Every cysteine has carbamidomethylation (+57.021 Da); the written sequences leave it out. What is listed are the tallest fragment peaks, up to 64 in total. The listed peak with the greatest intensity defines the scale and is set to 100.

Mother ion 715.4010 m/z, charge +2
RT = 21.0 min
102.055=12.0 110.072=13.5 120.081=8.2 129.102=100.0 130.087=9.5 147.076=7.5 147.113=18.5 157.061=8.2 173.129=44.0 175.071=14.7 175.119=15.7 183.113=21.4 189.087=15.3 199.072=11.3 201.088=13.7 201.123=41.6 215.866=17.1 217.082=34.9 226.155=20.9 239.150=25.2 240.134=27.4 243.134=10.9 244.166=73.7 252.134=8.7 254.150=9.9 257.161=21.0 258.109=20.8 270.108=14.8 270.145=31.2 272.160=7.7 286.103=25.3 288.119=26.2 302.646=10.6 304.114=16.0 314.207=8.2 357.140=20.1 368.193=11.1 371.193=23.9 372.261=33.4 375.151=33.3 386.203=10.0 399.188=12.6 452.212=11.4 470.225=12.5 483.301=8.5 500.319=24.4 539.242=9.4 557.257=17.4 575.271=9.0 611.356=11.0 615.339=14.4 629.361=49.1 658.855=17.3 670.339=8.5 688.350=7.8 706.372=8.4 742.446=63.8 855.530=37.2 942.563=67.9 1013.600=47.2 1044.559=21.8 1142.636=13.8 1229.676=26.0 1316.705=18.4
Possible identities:
  ISSEASLIEQKPK | 0.99
Formula: C62H108N16O22
Monoisotopic mass: 1428.7824 Da
Precursor error: +3.5 ppm
Intensity explained: 85%
Bond coverage: 12 of 12
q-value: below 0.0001
Order taken from the database: none
Fragment matches: 147.113 (y1), 244.166 (y2), 372.261 (y3), 500.319 (y4), 629.361 (y5), 742.446 (y6), 855.530 (y7), 942.563 (y8), 1013.600 (y9), 1142.636 (y10), 1229.676 (y11), 615.339 (y11²⁺), 1316.705 (y12), 658.855 (y12²⁺), 201.123 (b2), 575.271 (b6), 688.350 (b7), 129.102 (y1-H2O), 130.087 (y1-NH3), 226.155 (y2-H2O), 611.356 (y5-H2O), 183.113 (b2-H2O), 270.145 (b3-H2O), 399.188 (b4-H2O), 470.225 (b5-H2O), 557.257 (b6-H2O), 670.339 (b7-H2O), 173.129 (a2), 147.076 (int SS-CO), 157.061 (int SS-H2O), 175.071 (int SS), 189.087 (int SE-CO), 199.072 (int SE-H2O), 201.088 (int EA), 217.082 (int SE), 243.134 (int IE), 254.150 (int ASL-H2O), 257.161 (int QK), 258.109 (int EQ), 270.108 (int SEA-H2O), 272.160 (int ASL), 286.103 (int SSE-H2O), 288.119 (int SEA), 304.114 (int SSE), 314.207 (int SLI), 368.193 (int EQK-H2O), 371.193 (int IEQ), 375.151 (int SSEA), 386.203 (int EQK), 102.055 (imm(E))

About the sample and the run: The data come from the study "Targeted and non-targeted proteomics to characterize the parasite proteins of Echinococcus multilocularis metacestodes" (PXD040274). Taxonomy: Echinococcus multilocularis. The sample: material: metacestode vesicle tissue; method: nanoLC C18, Q Exactive, data-dependent label-free. Cleaved with trypsin. Ions fragmented via HCD.